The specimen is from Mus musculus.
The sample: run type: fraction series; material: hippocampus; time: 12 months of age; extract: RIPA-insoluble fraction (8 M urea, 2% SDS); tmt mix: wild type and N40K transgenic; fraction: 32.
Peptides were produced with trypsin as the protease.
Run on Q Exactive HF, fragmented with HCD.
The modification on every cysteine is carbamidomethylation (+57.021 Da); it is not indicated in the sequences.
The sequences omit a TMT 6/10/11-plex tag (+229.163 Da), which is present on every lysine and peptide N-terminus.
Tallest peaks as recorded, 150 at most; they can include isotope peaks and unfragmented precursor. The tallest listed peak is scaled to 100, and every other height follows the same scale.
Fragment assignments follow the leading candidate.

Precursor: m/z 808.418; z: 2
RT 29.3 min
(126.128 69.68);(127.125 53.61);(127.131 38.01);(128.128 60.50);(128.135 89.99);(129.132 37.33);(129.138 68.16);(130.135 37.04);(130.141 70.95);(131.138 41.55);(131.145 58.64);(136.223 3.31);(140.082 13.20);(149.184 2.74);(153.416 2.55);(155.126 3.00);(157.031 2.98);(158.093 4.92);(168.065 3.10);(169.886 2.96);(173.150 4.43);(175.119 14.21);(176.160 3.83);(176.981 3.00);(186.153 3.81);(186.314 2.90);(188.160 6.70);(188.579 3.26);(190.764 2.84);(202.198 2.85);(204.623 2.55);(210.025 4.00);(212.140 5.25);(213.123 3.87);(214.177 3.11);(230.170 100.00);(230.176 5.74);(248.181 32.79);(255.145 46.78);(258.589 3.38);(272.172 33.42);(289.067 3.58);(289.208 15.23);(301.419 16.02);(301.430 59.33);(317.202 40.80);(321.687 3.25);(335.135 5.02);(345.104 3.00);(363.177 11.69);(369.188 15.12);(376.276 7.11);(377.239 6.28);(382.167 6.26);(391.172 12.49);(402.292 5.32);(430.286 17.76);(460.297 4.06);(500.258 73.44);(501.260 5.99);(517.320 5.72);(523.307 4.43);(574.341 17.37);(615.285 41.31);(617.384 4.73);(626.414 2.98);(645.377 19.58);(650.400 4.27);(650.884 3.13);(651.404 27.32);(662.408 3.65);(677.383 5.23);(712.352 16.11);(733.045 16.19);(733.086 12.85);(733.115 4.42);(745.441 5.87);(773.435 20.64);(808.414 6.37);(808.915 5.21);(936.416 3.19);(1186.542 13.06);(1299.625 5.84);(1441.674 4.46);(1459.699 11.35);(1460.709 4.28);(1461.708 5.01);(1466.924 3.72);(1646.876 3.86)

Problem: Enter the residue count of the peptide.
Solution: A total of 13 residues.

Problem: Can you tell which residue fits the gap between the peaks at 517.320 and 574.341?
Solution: gap=57.021; residue=glycine (G); residue mass=57.021

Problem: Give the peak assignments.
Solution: 175.119: y1+, 272.172: y2+, 500.258: y4+, 615.285: y5+, 1186.542: y11+, 1299.625: y12+, 317.202: b1+, 430.286: b2+, 517.320: b3+, 574.341: b4+, 645.377: b5+, 773.435: b6+, 158.093: y1-NH3+, 255.145: y2-NH3+, 369.188: y3-NH3+, 289.208: a1+, 402.292: a2+, 617.384: a5+, 745.441: a6+, 808.414: precursor++, 345.104: int. DDN, 230.170: whole tag, 126.128: reporter, 127.125: reporter, 127.131: reporter, 128.128: reporter, 128.135: reporter, 129.132: reporter, 129.138: reporter, 130.135: reporter, 130.141: reporter, 131.138: reporter, 131.145: reporter, 501.260: y4+ iso1, 808.915: precursor++ iso1

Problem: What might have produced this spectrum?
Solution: SLSGAQIDDNNPR (prob. 0.99)

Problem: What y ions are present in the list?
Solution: y1, y2, y4, y5, y11 and y12.

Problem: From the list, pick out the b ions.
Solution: b1, b2, b3, b4, b5 and b6.